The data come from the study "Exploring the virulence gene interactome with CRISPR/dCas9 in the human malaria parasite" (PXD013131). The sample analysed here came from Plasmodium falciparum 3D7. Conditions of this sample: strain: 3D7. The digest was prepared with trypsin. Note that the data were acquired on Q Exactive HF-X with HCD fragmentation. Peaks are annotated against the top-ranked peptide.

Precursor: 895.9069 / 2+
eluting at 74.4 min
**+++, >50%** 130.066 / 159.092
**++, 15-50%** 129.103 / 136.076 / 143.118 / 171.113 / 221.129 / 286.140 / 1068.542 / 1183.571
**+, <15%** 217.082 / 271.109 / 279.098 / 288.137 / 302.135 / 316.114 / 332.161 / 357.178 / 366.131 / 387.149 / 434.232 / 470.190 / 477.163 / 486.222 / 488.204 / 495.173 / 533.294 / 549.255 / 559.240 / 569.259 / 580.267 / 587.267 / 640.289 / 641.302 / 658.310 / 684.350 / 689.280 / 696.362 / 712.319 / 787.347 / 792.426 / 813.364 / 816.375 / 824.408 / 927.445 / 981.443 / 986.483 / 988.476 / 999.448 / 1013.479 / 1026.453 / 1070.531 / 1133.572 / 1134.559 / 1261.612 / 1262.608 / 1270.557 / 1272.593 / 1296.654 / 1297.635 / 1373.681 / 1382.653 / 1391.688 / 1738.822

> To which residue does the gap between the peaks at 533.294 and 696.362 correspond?
The gap amounts to 163.068; the matching residue is tyrosine (Y) at residue mass 163.063.

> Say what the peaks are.
533.294 y5 | 696.362 y6 | 824.408 y7 | 1068.542 y9 | 1183.571 y10 | 1296.654 y11 | 279.098 b2 | 366.131 b3 | 495.173 b4 | 129.103 y1-H2O | 477.163 b4-H2O | 136.076 imm Y

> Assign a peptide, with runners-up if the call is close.
YDSEIDPFQYSEGLK [0.99]

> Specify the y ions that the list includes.
y5, y6, y7, y9, y10 and y11.

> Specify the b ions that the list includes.
b2, b3 and b4.

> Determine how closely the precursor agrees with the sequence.
The theoretical value, m/z 895.9096, yields a relative error of -3.0 ppm.

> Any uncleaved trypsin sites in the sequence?
Zero missed sites.